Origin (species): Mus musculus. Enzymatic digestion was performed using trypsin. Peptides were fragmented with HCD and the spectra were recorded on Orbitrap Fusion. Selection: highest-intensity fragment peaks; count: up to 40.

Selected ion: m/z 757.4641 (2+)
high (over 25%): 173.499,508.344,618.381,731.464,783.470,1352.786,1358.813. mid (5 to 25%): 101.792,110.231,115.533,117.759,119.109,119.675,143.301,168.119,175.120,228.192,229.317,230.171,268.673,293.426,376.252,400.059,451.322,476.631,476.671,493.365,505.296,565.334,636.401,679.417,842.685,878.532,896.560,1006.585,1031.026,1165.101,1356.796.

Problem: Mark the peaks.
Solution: 451.322 (y1 +K(tmtpro)), 508.344 (y2 +G), 636.401 (y3 +Q), 783.470 (y4 +F), 896.560 (y5 +L), 376.252 (b1 +(tmtpro)-A), 505.296 (b2 +E), 618.381 (b3 +L), 731.464 (b4 +L), 878.532 (b5 +F), 1006.585 (b6 +Q)

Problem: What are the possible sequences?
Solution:
#1 (tmtpro)-AELLFQGK(tmtpro) | 0.99